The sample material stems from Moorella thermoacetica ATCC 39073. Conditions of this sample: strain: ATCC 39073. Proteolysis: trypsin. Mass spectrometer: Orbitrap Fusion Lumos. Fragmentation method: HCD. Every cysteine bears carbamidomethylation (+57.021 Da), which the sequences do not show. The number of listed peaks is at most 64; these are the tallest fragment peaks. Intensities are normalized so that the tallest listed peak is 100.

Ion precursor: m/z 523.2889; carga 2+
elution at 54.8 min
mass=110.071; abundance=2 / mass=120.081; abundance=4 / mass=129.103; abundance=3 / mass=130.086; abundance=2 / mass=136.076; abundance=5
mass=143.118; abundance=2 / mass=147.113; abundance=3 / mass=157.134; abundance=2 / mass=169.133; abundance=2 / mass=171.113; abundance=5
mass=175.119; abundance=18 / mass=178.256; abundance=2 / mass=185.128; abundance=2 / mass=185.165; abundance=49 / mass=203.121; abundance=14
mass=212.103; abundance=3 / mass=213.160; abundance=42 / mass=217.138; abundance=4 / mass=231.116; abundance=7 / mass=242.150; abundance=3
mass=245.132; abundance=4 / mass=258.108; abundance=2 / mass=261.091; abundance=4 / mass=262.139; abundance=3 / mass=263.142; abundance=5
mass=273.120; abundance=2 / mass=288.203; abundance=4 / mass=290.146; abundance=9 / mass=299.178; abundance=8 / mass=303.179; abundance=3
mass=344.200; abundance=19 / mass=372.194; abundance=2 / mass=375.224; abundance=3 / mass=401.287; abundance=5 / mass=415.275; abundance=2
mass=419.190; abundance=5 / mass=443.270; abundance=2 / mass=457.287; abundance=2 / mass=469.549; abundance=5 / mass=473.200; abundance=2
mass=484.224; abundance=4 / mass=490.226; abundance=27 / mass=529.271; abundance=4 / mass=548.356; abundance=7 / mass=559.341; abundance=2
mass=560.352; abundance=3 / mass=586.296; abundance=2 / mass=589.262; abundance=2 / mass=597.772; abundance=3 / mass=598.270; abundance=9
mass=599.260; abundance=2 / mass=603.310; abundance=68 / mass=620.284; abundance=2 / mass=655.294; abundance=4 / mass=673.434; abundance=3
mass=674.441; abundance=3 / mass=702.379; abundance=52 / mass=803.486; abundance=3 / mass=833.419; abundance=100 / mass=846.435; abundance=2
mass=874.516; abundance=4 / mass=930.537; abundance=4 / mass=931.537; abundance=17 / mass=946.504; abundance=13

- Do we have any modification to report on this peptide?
  No, nothing to report.

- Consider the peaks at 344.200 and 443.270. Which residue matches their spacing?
  The two peaks differ by 99.070; this matches valine (V), residue mass 99.068.

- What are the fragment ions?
  175.12 y1, 290.15 y2, 419.19 y3, 490.23 y4, 603.31 y5, 702.38 y6, 833.42 y7, 946.50 y8, 213.16 b2, 344.20 b3, 443.27 b4, 273.12 y2-NH3, 473.20 y4-NH3, 185.17 a2, 415.28 a4, 157.13 internal LA-CO, 185.13 internal LA, 203.12 internal MV-CO, 217.14 internal LM-CO, 231.12 internal MV, 245.13 internal LM, 457.29 internal LMVL

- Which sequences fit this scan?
    VLMVLAEDR (confidence 99%)

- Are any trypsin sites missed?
  Missed sites: 0.

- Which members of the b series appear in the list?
  b2, b3 and b4.

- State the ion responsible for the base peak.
  Identity of m/z 833.419: y7 - the last 7 residues (MVLAEDR), charge 1+.

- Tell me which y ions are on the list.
  y1, y2, y3, y4, y5, y6, y7 and y8.